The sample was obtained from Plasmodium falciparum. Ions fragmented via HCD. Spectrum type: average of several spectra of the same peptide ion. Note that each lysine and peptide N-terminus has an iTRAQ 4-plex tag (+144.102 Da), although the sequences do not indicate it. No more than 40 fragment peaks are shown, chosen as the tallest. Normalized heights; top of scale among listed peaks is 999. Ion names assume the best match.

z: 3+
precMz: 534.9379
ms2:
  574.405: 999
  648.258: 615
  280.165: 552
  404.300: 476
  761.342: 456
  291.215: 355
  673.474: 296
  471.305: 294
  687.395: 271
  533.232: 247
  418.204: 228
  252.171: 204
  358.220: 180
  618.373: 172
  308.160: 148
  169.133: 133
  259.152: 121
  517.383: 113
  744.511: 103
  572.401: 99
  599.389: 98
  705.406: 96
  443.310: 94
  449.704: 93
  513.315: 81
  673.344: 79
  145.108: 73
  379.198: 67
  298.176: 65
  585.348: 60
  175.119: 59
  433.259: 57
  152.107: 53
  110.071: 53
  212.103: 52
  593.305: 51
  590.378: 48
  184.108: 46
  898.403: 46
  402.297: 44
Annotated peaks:
175.12  y1 +R
418.20  y3 +NE
533.23  y4 +D
648.26  y5 +D
761.34  y6 +L
898.40  y7 +H
449.70  y7^2
259.15  b1 +N
358.22  b2 +V
471.31  b3 +L
618.37  b4 +F
705.41  b5 +S
593.31  b9^2
687.40  b5-H2O
443.31  a3
590.38  a4
110.07  immonium H
145.11  intact tag
Proposed sequence: NVLFSHLDDNER
Confidence in the match: 0.99
Elemental formula: C66[13C]3H107N20[15N]O23; Matched intensity: 43%; Bond coverage: 10 of 11; Order taken from the database: N10-E11